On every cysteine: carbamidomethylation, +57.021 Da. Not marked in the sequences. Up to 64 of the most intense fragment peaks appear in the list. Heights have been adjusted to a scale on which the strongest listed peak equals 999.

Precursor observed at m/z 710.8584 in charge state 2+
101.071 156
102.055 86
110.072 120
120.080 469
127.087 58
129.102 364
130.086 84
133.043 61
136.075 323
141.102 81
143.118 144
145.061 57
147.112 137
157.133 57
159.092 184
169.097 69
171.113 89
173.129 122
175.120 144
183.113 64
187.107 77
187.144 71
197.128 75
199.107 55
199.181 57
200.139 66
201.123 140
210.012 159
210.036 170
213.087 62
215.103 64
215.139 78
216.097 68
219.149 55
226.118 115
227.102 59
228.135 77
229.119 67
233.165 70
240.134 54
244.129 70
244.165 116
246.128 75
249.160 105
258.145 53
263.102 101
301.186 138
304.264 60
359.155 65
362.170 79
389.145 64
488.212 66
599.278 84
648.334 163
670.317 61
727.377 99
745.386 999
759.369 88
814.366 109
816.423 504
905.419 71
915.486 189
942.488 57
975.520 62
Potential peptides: {"GSVDFVAPPGFEAK": 0.99}
Modified residues: none | Share of listed intensity explained: 48% | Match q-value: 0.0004
Peak identities: 147.112 = y1 +K | 648.334 = y6 | 745.386 = y7 +P | 816.423 = y8 +A | 915.486 = y9 +V | 145.061 = b2 +GS | 244.129 = b3 +V | 359.155 = b4 +D | 129.102 = y1-H2O | 130.086 = y1-NH3 | 200.139 = y2-H2O | 201.123 = y2-NH3 | 727.377 = y7-H2O | 226.118 = b3-H2O | 488.212 = b5-H2O | 362.170 = int VDF | 599.278 = int PPGFEA | 102.055 = immonium E | 120.080 = immonium F

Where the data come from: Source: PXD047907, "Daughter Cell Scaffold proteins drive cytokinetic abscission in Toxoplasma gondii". Sample origin: Toxoplasma gondii GT1. Conditions of this sample: material: tachyzoites. The enzyme used for digestion was trypsin. Spectra from Q Exactive.